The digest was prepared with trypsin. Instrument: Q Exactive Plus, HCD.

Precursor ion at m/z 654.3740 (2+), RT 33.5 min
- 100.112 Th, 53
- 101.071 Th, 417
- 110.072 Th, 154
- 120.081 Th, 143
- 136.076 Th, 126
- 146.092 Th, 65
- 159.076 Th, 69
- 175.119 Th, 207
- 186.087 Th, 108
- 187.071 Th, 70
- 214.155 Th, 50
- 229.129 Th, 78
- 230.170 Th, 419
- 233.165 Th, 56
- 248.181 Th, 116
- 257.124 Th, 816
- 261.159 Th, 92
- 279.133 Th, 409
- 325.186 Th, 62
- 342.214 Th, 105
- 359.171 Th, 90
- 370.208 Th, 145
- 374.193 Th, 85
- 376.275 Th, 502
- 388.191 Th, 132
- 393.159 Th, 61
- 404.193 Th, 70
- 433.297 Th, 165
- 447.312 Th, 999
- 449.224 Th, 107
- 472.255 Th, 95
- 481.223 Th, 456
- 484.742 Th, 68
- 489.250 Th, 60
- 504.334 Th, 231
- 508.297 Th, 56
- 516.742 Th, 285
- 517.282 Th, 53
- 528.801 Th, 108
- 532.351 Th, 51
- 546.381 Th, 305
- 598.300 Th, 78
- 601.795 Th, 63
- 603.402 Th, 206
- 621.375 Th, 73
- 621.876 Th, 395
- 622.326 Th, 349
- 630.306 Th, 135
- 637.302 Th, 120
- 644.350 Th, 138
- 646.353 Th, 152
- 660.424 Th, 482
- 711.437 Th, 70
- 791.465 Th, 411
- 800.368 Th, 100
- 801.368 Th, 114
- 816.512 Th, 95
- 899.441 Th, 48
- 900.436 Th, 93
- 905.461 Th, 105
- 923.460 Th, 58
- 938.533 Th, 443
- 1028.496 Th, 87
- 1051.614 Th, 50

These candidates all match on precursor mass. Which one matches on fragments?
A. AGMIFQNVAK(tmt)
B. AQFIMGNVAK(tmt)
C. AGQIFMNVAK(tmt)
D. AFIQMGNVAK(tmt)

Option C. Matched b and y fragment ions: 4 for A, 4 for B, 10 for C and 4 for D.

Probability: 99%
Peak annotations: {"y(1)": 376.275, "y(2)": 447.312, "y(3)": 546.381, "y(4)": 660.424, "y(5)": 791.465, "y(6)": 938.533, "y(7)": 1051.614, "b(3)": 257.124, "b(4)": 370.208, "b(5)": 517.282, "b(6)-H2O": 630.306, "a(2)": 101.071, "a(3)": 229.129, "a(4)": 342.214, "internal-GQ": 186.087, "internal-IF-CO": 233.165, "internal-IF": 261.159, "internal-FMN": 393.159, "F immonium": 120.081, "cleaved tag": 230.170}